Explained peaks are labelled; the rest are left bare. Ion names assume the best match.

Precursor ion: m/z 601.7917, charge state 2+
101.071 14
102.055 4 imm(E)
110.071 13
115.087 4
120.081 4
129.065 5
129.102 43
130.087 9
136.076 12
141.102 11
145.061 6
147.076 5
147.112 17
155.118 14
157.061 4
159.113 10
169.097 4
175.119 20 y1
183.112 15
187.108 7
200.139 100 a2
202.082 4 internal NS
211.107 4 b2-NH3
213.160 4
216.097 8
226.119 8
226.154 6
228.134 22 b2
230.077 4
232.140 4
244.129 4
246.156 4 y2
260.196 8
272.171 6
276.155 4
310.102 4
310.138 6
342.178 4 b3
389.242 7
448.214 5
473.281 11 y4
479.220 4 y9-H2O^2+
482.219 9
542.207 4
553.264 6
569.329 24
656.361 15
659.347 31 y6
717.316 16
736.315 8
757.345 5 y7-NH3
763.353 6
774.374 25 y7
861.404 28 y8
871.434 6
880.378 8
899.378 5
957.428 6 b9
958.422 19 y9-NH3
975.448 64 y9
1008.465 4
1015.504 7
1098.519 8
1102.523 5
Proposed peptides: {"NINSN[Deamidated]GENLAR": "very high, 99%"}
Theoretical neutral mass: 1201.5687 Da | Precursor error: +0.1 ppm | Intensity explained: 47% | From protein: Fibrous sheath-interacting protein 2 (FSIP2, Q5CZC0) | Protein positions: 5937-5947 | Protein's organism: Homo sapiens | Neutral mass: 1201.569 Da | Stretches of unproven order: N1-I2, G6-E7, N8-L9

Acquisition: Sample organism: Homo sapiens. Experimental condition: material: ejaculated spermatozoa. The digest was prepared with trypsin. Fragmentation used: HCD.